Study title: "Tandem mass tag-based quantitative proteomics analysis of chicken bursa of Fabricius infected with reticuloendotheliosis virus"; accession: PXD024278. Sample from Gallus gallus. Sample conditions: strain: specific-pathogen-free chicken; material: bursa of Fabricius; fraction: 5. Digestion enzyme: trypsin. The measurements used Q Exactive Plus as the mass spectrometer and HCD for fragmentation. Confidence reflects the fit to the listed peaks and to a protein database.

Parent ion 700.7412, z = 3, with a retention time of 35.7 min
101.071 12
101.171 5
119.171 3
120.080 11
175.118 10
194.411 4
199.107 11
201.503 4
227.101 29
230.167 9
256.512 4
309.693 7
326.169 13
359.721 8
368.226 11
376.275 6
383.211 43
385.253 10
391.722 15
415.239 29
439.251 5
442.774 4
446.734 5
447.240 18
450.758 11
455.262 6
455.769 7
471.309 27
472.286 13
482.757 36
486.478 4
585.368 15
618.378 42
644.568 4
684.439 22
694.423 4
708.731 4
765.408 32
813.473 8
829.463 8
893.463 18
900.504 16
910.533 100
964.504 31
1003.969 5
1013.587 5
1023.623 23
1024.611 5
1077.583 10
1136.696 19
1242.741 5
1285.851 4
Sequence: [TMT6plex]-LQFM[Oxidation]QAILPEVLSPIR
Reliability: 99%
Formula: C94[13C]4H163N22[15N]O25S
Precursor error: +0.1 ppm
Matched intensity: 68%
Bond coverage: 13 of 15
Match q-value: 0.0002
Measured neutral mass: 2099.202 Da
Stretches of unproven order: L1-Q2, P14-I15
Labelled peaks: {"101.071": "imm(Q)", "120.080": "imm(F)", "175.118": "y1", "199.107": "internal-PE-CO", "227.101": "internal-PE", "230.167": "whole tag", "326.169": "internal-PEV", "368.226": "y3-NH3", "385.253": "y3", "439.251": "internal-LPEV", "455.262": "y4-NH3", "455.769": "y8^2+", "471.309": "b2", "472.286": "y4", "585.368": "y5", "618.378": "b3", "684.439": "y6", "765.408": "b4", "813.473": "y7", "893.463": "b5", "900.504": "b6-CH4SO", "910.533": "y8", "964.504": "b6", "1013.587": "b7-CH4SO", "1023.623": "y9", "1077.583": "b7", "1136.696": "y10"}